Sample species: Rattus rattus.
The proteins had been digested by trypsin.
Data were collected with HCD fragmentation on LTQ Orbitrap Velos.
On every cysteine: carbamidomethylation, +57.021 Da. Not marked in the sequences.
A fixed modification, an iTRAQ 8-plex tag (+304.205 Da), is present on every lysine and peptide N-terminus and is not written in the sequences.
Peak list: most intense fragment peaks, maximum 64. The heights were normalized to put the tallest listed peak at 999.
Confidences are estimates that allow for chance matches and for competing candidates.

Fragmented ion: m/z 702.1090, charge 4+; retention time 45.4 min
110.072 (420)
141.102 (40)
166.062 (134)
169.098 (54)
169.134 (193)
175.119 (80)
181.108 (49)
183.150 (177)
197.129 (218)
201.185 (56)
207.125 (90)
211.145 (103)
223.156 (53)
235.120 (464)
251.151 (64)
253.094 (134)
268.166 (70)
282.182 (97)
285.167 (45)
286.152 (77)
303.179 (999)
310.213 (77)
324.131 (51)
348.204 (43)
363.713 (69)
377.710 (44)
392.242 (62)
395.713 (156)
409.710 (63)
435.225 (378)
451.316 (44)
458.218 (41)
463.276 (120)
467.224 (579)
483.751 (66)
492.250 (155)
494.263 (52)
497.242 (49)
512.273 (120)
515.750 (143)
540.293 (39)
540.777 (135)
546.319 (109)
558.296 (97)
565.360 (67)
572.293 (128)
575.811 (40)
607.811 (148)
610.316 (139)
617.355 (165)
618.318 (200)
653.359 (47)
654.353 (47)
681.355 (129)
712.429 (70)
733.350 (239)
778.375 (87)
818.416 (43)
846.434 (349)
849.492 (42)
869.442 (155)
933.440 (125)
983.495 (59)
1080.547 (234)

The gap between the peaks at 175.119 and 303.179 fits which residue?
The difference is 128.060, which corresponds to glutamine (Q), residue mass 128.059.

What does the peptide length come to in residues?
Length: 23 residues.

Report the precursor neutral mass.
Mass (neutral) 2804.407 Da, computed as (m/z − 1.00728) × 4.

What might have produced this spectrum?
SAM(ox)AHDPIAPVLSDPHLDTVDQR (0.99)

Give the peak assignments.
110.072 = immonium H | 141.102 = internal AP-CO | 169.098 = internal AP | 169.134 = internal PV-CO | 175.119 = y1 | 183.150 = internal PI-CO | 197.129 = internal PV | 207.125 = internal PH-CO | 211.145 = internal PI | 223.156 = internal HL-CO | 235.120 = internal PH | 251.151 = internal HL | 253.094 = internal HD | 268.166 = internal APV | 282.182 = internal PIA | 285.167 = y2-H2O | 286.152 = y2-NH3 | 303.179 = y2 | 310.213 = internal PVL | 324.131 = internal AHD | 348.204 = internal PHL | 392.242 = b1 | 409.710 = b5++ | 458.218 = b6-H2O++ | 463.276 = b2 | 467.224 = b6++ | 492.250 = y8++ | 512.273 = internal PVLSD | 515.750 = b7++ | 540.777 = y9++ | 546.319 = b3-CH4SO | 572.293 = b8++ | 607.811 = b9++ | 610.316 = b3 | 617.355 = b4-CH4SO | 618.318 = y5 | 653.359 = a4 | 681.355 = b4 | 733.350 = y6 | 818.416 = b5 | 846.434 = y7 | 869.442 = b6-CH4SO | 933.440 = b6 | 983.495 = y8 | 1080.547 = y9